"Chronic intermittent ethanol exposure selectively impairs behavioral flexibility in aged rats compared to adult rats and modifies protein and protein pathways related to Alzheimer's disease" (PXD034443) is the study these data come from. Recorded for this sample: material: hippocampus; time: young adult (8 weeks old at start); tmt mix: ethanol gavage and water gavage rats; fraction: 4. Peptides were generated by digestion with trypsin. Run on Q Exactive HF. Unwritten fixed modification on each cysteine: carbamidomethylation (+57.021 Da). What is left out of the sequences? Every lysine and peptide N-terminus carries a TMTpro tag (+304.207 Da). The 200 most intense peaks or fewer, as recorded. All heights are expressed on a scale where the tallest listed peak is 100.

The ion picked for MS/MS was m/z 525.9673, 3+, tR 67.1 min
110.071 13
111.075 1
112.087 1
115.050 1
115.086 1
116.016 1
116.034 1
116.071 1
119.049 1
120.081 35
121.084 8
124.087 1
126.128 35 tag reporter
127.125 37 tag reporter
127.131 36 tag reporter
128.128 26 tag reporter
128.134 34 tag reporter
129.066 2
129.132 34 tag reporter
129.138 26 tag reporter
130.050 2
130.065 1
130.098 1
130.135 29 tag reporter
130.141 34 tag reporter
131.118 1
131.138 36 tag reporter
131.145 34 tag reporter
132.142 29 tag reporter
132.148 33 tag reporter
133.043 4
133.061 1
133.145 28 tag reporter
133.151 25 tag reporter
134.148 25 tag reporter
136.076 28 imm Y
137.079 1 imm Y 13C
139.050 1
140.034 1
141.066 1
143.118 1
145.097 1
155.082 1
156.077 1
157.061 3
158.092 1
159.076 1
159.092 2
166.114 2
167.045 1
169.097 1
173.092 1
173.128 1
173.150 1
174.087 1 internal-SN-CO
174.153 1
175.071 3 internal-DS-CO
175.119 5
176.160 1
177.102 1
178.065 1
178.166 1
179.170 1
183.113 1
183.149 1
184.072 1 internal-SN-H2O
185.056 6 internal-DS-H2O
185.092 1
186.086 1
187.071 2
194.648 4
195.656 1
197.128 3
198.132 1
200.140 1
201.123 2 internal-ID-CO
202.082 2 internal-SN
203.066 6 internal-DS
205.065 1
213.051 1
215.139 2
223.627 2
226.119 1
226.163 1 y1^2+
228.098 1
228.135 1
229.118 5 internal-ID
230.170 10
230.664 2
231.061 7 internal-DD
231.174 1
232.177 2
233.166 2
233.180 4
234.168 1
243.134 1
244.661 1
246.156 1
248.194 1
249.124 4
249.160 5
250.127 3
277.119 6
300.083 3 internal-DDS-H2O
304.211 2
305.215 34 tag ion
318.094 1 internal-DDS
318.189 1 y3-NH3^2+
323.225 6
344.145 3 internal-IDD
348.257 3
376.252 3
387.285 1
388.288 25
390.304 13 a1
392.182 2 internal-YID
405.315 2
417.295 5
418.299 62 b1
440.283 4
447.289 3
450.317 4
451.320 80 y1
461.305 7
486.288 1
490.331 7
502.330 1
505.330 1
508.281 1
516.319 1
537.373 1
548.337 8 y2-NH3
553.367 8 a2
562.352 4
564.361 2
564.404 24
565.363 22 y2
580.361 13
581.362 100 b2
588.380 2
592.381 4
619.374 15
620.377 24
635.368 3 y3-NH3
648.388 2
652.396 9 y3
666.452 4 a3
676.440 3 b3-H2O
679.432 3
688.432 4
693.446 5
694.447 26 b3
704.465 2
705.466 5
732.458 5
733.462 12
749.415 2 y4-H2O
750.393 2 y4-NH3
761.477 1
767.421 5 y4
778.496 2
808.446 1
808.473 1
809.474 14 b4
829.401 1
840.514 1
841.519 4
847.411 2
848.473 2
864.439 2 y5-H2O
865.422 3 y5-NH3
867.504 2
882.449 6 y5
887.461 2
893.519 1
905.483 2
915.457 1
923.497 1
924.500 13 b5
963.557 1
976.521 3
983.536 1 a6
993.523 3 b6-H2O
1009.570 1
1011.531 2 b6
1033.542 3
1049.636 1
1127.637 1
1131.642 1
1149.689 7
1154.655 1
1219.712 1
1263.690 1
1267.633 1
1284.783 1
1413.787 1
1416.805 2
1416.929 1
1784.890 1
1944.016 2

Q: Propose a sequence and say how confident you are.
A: IYIDDSNK
Chance of being right: 99%

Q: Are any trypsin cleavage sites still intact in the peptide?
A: None.

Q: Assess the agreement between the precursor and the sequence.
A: m/z (calc) = 525.9673; error = 0.0 ppm.

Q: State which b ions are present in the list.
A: b1, b2, b3, b4, b5 and b6.

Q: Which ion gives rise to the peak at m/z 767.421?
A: m/z 767.421 represents y4, namely the last 4 residues (DSNK), charge 1+.